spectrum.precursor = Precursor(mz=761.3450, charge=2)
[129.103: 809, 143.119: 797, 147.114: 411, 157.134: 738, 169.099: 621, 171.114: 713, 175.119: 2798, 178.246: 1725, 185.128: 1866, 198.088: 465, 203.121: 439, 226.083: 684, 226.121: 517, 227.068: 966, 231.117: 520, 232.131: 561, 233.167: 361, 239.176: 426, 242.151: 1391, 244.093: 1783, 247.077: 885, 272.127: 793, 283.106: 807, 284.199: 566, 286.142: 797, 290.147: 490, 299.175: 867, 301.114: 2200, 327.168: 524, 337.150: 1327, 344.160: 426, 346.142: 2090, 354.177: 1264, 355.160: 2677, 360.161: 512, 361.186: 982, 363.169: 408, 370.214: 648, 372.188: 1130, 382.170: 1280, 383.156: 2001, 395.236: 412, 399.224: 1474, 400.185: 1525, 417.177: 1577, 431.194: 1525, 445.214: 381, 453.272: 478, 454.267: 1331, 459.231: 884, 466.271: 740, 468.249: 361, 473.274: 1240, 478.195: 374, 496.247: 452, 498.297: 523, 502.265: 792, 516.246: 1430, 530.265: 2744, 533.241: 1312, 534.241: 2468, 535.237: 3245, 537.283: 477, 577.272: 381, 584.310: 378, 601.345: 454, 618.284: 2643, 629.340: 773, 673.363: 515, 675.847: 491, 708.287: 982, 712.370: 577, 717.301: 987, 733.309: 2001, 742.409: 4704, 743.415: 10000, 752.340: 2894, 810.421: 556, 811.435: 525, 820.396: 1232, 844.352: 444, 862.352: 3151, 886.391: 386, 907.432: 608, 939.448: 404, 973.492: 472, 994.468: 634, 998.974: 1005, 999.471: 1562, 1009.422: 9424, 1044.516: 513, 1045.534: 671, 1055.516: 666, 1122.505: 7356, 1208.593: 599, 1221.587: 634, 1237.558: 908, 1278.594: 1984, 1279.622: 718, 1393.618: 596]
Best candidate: QDGVIFEDQEADR
Posterior probability: 99%
Also possible: none in contention
Modified residues: none; Formula: C63H96N18O26; Calculated mass: 1520.6743 Da; Precursor mass error: +0.7 ppm; Explained intensity: 37%; Bonds covered: 11 of 12; Measured neutral mass: 1520.675 Da; Residues whose order the peaks leave open: Q9-E10
Annotation: 175.119: y1; 226.083: b2-H2O; 227.068: b2-NH3; 244.093: b2; 283.106: b3-H2O; 290.147: y2; 301.114: b3; 344.160: y3-NH3; 361.186: y3; 372.188: a4; 382.170: b4-H2O; 383.156: b4-NH3; 400.185: b4; 618.284: y5; 733.309: y6; 752.340: p-H2O^2; 862.352: y7; 886.391: b8-H2O; 1009.422: y8; 1122.505: y9; 1278.594: y11; 1393.618: y12

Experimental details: The sample originates from Moorella thermoacetica ATCC 39073. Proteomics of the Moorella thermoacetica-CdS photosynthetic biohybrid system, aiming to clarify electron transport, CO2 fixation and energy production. Conditions of this sample: strain: ATCC 39073. Enzymatic digestion was performed using trypsin. Fragmentation was carried out by HCD, with Orbitrap Fusion Lumos as the instrument.